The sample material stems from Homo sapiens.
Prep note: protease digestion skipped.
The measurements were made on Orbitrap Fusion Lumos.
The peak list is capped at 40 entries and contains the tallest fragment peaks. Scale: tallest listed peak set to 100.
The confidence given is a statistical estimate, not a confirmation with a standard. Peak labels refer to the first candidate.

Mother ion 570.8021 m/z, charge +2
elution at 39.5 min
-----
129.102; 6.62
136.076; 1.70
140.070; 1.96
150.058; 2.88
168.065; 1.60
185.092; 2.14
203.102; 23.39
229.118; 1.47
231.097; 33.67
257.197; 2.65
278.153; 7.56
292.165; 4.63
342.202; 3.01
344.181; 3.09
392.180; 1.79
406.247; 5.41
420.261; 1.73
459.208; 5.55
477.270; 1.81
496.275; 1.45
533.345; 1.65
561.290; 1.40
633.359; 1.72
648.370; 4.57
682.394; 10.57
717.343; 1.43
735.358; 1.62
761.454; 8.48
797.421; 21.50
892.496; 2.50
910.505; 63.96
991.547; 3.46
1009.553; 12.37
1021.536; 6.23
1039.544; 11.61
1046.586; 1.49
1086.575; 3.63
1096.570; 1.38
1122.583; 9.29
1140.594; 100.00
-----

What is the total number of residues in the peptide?
9 residues long.

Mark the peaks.
136.076 → Imm-Y
150.058 → y1
203.102 → a2
229.118 → int(LD)
231.097 → b2
257.197 → int(KK)
278.153 → y2
292.165 → int(YK)
342.202 → int(LDL)
344.181 → b3
392.180 → int(DLY)
406.247 → y3
420.261 → int(YKK)
459.208 → b4
496.275 → b8++
533.345 → int(LYKK)
682.394 → y5
717.343 → b6-H2O
735.358 → b6
797.421 → y6
892.496 → y7-H2O
910.505 → y7
991.547 → b8
1021.536 → y8-H2O
1039.544 → y8
1140.594 → precursor

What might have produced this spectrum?
1. TELDLYKKM (prob. 0.99)

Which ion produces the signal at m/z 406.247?
m/z 406.247, ion y3, the last 3 residues (KKM), charge 1+.

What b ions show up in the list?
b2, b3, b4, b6 and b8.